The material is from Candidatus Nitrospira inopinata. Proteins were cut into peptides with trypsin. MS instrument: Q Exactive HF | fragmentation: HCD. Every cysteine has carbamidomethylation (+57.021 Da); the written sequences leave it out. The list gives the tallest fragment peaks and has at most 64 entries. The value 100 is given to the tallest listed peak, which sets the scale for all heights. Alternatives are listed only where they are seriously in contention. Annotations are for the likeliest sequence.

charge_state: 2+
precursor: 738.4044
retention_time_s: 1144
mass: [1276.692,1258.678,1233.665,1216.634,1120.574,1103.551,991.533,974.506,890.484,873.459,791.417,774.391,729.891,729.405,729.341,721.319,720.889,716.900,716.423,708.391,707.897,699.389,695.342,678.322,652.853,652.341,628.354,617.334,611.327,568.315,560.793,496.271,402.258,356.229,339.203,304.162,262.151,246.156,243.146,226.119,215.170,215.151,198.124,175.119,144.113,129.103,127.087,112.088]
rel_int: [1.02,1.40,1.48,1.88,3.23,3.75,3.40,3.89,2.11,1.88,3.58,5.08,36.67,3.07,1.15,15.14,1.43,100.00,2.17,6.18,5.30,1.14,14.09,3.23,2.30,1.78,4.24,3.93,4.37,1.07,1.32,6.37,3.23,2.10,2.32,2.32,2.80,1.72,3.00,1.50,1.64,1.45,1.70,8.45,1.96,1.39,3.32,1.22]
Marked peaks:
175.119 → y1 +R
246.156 → y2 +A
402.258 → y3 +R
628.354 → y5 +PE
791.417 → y6 +Y
890.484 → y7 +V
991.533 → y8 +T
496.271 → y8++
1120.574 → y9 +E
560.793 → y9++
1233.665 → y10 +I
617.334 → y10++
652.853 → y11++ +A
243.146 → b2 +[+43.0058]-KA
356.229 → b3 +I
611.327 → y5-NH3
774.391 → y6-NH3
873.459 → y7-NH3
974.506 → y8-NH3
1103.551 → y9-NH3
1216.634 → y10-NH3
226.119 → b2-NH3
339.203 → b3-NH3
568.315 → b5-H2O
144.113 → a1
215.151 → a2
729.405 → p-H2O++
729.891 → p-NH3++
112.088 → R-NH3 immonium
Sequences that fit:
- [+43.0058]-KAIETVYPERAR, probability 80%
- K[+43.0058]AIETVYPERAR, probability 10%
The peaks do not settle the modification site.
Protein: Uncharacterized protein (NITINOP_1582, A0A0S4KTC6)